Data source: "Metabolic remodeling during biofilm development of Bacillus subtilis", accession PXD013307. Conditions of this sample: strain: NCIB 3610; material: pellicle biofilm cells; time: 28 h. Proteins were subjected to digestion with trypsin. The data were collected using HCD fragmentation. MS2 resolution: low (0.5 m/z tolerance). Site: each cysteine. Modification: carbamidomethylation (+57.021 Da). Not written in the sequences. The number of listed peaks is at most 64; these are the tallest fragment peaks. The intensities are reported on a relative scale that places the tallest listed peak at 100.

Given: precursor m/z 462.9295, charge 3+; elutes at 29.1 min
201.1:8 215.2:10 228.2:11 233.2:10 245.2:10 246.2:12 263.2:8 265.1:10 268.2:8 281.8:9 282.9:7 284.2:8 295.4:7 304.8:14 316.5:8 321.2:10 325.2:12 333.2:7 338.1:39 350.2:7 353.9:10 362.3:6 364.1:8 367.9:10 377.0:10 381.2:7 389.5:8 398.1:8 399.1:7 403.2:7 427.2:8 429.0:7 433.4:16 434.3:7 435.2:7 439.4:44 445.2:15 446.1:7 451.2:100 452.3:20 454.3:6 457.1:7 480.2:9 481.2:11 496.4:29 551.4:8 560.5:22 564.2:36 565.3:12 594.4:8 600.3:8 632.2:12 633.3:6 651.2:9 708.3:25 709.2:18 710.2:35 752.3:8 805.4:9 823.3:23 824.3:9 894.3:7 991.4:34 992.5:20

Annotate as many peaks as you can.
268.2 (b3), 338.1 (y2), 439.4 (y12^3), 451.2 (y3), 452.3 (y3 13C), 496.4 (y9^2), 551.4 (y10-H2O^2), 560.5 (y10^2), 564.2 (y4 or b6), 651.2 (y5), 708.3 (y6), 805.4 (b9-H2O or y7-H2O), 823.3 (y7 or b9), 894.3 (y8), 991.4 (y9), 992.5 (y9 13C)

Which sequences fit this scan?
APVKPADGSILYR, probability 99%

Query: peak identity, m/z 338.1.
It is y2 at m/z 338.1: the last 2 residues (YR), charge 1+.

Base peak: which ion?
The ion observed at m/z 451.2 is y3. It represents the last 3 residues (LYR), charge 1+.

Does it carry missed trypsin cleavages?
Missed cleavages: none.